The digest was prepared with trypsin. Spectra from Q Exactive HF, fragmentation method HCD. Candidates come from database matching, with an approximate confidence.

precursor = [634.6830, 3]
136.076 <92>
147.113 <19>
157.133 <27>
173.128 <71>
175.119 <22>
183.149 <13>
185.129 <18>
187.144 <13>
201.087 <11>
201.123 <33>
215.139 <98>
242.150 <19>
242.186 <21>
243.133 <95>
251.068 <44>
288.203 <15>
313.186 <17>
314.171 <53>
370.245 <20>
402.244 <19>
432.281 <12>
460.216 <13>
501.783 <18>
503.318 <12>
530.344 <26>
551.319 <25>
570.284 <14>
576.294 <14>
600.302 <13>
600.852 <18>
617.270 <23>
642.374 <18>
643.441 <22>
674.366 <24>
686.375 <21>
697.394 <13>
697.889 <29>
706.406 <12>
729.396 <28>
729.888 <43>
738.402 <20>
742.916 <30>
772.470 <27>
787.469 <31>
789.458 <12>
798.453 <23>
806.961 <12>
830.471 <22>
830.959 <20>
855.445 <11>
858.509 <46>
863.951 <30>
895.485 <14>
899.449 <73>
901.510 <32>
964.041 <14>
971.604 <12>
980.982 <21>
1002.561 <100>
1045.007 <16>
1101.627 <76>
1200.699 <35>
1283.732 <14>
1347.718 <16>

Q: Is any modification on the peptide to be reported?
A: Yes, as follows: oxidation on M6.

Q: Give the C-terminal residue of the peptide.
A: Arginine, R.

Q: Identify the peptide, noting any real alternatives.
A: IEALQM[+15.9949]VVTEEIKNLR (very high)

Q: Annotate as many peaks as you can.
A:
1002.561,y8
215.139,a2
243.133,b2
1101.627,y9
173.128,internal VT-28
314.171,b3
729.888,y12-17(2+)
1200.699,y10
201.123,internal VT
901.510,y7
729.396,y12-18(2+)
772.470,y6
157.133,internal AL-28
530.344,y4
551.319,y9(2+)
674.366,y11(2+)
175.119,y1
830.471,y14(2+)
738.402,y12(2+)
402.244,y3
242.150,internal LQ
642.374,y11-64(2+)
185.129,internal AL
600.852,y10(2+)
501.783,y8(2+)
313.186,internal ALQ
1347.718,y11
288.203,y2
1283.732,y11-64
201.087,internal EA
Probable second peptide in the scan: LKQPWKSEFTDHASAAYQILAGNLATAIK [z=5] - y1 147.113, b2 242.186, b3 370.245, y4 432.281, y5 503.318, y8 787.469, y9 858.509